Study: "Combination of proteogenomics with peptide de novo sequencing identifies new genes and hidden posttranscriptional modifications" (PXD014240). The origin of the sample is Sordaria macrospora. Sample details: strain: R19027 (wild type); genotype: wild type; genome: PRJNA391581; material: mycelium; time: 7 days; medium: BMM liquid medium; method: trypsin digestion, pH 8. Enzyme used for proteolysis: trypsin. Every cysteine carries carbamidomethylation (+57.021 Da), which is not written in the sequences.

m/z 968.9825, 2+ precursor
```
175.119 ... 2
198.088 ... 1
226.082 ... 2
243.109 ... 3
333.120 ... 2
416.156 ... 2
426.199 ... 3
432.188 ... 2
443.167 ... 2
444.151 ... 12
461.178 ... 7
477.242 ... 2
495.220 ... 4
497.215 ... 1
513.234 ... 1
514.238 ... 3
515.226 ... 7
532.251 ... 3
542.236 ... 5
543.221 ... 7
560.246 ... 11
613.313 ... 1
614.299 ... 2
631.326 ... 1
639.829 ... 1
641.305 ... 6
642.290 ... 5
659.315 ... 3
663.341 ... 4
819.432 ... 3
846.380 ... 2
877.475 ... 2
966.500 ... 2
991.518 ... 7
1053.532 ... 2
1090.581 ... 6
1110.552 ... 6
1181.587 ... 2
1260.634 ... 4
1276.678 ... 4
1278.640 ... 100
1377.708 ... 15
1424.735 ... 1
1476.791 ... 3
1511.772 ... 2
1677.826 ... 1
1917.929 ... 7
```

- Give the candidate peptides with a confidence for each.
  - QNW[+31.9898]VVPAGSFGVSVGASSR, probability 90%

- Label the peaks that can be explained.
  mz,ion
175.119,y1
477.242,y5
663.341,y7
819.432,y9
966.500,y10
1053.532,y11
1110.552,y12
1181.587,y13
1278.640,y14
639.829,y14++
1377.708,y15
1476.791,y16
243.109,b2
461.178,b3
560.246,b4
659.315,b5
1260.634,y14-H2O
1677.826,y17-NH3
226.082,b2-NH3
443.167,b3-H2O
444.151,b3-NH3
542.236,b4-H2O
543.221,b4-NH3
641.305,b5-H2O
642.290,b5-NH3
532.251,a4
333.120,internal NW[+31.9898]
432.188,internal NW[+31.9898]V

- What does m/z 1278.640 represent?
  m/z: 1278.640 | Ion: y14 | Description: the last 14 residues (PAGSFGVSVGASSR), charge 1+